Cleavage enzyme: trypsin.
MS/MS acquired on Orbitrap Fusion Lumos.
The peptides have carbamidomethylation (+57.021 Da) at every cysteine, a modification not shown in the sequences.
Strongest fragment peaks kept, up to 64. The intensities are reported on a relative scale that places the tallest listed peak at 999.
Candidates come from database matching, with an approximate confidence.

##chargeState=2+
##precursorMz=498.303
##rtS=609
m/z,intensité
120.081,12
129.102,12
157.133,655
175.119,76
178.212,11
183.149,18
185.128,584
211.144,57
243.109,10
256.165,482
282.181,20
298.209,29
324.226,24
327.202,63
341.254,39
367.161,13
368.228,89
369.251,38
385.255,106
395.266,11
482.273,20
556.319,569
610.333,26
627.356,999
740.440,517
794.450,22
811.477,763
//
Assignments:
627.356  y6
811.477  y8
157.133  a2
185.128  b2
556.319  y5
740.440  y7
256.165  b3
385.255  y3
368.228  y3-NH3
175.119  y1
211.144  internal-PL
341.254  a4
369.251  b4
610.333  y6-NH3
794.450  y8-NH3
482.273  y4-NH3
183.149  internal-PL-CO
243.109  internal-AGN
Suggested sequence: ALALAGNPLR, probability 0.99
PTMs: none
Elemental formula: C44H78N14O12
Calculated mass: 994.5924 Da
Intensity explained: 96%
Bond coverage: 6 of 9
Precursor neutral mass: 994.591 Da